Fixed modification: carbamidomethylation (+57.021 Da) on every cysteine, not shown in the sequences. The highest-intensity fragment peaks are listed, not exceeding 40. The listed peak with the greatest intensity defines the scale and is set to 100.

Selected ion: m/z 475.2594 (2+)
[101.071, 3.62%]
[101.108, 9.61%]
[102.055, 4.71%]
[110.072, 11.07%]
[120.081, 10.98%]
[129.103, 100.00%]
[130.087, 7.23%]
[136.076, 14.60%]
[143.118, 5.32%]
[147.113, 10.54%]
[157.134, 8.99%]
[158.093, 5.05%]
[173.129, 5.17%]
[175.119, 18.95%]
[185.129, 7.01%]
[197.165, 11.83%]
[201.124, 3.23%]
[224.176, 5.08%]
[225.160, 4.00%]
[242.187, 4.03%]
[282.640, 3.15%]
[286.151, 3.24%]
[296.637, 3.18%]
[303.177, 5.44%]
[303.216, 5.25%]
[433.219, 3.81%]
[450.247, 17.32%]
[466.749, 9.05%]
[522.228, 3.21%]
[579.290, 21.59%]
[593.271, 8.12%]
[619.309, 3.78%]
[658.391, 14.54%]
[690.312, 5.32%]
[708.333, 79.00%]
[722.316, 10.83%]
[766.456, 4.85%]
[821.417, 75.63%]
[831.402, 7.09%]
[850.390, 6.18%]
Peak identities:
- 175.119: y1+
- 303.177: y3+
- 450.247: y4+
- 579.290: y5+
- 708.333: y6+
- 821.417: y7+
- 242.187: b2+
- 158.093: y1-NH3+
- 286.151: y3-NH3+
- 433.219: y4-NH3+
- 224.176: b2-H2O+
- 225.160: b2-NH3+
- 101.108: a1+
- 466.749: p-NH3++
- 102.055: E immonium
- 120.081: F immonium
ID: KLEEFGAR
P(correct): 0.99
Modifications: none
Chemical formula: C42H68N12O13
Calculated monoisotopic mass: 948.5029 Da
Error: +1.4 ppm
Bonds covered: 6 of 7
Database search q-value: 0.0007
Residues the ladder does not order: G6-A7

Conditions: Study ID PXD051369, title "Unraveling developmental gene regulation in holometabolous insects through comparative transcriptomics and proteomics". Sample source (organism): Bombyx mori. Experimental condition: material: whole animal; time: pupa, day 3 post-pupation; stage: pupa. The peptides come from proteins digested with trypsin. Which instrument and fragmentation? Orbitrap Exploris 480 and HCD.